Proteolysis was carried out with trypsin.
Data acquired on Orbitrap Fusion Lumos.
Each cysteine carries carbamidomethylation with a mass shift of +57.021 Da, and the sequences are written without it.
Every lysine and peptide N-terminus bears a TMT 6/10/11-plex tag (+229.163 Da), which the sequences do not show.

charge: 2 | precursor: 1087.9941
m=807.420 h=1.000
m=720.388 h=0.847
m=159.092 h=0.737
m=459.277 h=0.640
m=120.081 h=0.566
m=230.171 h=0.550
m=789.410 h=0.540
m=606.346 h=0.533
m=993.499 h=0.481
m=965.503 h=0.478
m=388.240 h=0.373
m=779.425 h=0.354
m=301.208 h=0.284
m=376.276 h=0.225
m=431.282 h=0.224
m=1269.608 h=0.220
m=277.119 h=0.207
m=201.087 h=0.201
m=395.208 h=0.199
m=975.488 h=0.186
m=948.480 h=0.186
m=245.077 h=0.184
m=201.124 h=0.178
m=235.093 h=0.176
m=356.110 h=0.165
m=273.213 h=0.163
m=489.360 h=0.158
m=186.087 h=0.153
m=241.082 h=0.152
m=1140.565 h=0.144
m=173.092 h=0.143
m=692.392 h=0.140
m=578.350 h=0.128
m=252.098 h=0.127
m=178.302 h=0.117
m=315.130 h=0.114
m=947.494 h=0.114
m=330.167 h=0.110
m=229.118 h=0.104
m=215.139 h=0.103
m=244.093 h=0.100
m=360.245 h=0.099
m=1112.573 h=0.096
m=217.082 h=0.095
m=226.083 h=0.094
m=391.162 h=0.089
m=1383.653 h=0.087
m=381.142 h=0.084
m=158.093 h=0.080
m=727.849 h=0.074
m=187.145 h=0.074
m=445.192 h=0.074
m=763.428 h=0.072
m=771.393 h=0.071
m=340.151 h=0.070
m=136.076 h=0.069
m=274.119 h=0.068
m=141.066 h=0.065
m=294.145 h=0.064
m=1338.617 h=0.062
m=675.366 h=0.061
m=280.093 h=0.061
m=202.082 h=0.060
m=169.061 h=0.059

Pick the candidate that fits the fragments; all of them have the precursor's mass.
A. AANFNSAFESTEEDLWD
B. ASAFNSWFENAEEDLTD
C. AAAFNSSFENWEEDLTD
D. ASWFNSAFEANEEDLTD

Answer B: ASAFNSWFENAEEDLTD. Match counts for b and y ions: 1 for A, 11 for B, 2 for C and 6 for D.

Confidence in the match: confident
Matched peaks: 807.420 -> b6, 720.388 -> b5, 159.092 -> imm(W), 459.277 -> b3, 120.081 -> imm(F), 230.171 -> intact tag, 789.410 -> b6-H2O, 606.346 -> b4, 993.499 -> b7, 965.503 -> a7, 388.240 -> b2, 779.425 -> a6, 301.208 -> b1, 431.282 -> a3, 1269.608 -> b9, 277.119 -> int. FE, 201.087 -> int. AE, 975.488 -> b7-H2O, 245.077 -> int. ED, 201.124 -> int. DL-CO, 235.093 -> y2, 273.213 -> a1, 186.087 -> int. NA, 1140.565 -> b8, 173.092 -> int. AE-CO, 692.392 -> a5, 578.350 -> a4, 315.130 -> int. ENA, 330.167 -> y3-H2O, 229.118 -> int. DL, 215.139 -> int. LT, 244.093 -> int. EN, 360.245 -> a2, 1112.573 -> a8, 217.082 -> y2-H2O, 226.083 -> int. EN-H2O, 391.162 -> int. FEN, 1383.653 -> b10, 158.093 -> int. NA-CO, 187.145 -> int. LT-CO, 445.192 -> y4-H2O, 274.119 -> int. SW, 202.082 -> int. NS